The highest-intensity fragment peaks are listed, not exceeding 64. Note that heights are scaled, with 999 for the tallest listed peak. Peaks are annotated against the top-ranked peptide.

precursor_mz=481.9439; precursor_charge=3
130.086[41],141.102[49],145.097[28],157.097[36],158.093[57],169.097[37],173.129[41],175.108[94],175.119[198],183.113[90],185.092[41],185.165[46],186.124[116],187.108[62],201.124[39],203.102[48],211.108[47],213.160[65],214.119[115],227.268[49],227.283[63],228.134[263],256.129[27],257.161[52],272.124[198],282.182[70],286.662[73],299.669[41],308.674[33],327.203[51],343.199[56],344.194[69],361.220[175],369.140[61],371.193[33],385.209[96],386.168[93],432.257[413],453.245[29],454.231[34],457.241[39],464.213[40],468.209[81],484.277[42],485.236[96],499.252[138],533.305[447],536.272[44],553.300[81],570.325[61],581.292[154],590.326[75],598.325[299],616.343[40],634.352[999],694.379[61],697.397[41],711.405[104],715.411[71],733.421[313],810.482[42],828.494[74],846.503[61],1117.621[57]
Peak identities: 157.097 -> VG internal | 158.093 -> y1-NH3 | 169.097 -> SV-H2O internal | 173.129 -> VT-CO internal | 175.108 -> TT-CO internal | 175.119 -> y1 | 183.113 -> VT-H2O internal | 185.092 -> TT-H2O internal | 185.165 -> VL-CO internal | 186.124 -> NV-CO internal | 187.108 -> SV internal | 201.124 -> VT internal | 203.102 -> TT internal | 211.108 -> b2-NH3 | 213.160 -> VL internal | 214.119 -> NV internal | 228.134 -> b2 | 257.161 -> y2-NH3 | 272.124 -> VGD internal | 308.674 -> y6-H2O²⁺ | 327.203 -> b3 | 344.194 -> y3-NH3 | 361.220 -> y3 | 371.193 -> VGDV internal | 385.209 -> GDVL internal | 386.168 -> NVGD internal | 432.257 -> y4 | 499.252 -> b5 | 533.305 -> y5 | 570.325 -> a6 | 581.292 -> b6-NH3 | 598.325 -> b6 | 616.343 -> y6-H2O | 634.352 -> y6 | 694.379 -> b7-NH3 | 711.405 -> b7 | 715.411 -> y7-H2O | 733.421 -> y7 | 828.494 -> y8-H2O | 846.503 -> y8 | 1117.621 -> y11
Candidate sequences:
- INVGDVLVTTASVR: 99%
Mods: none
Calculated monoisotopic mass: 1442.8093 Da
Error: +0.4 ppm
Intensity explained: 82%
Cleavages seen: 10 of 13
Residues the ladder does not order: I1-N2, G4-D5, S12-V13

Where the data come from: Proteins were subjected to digestion with trypsin. Ions fragmented via HCD.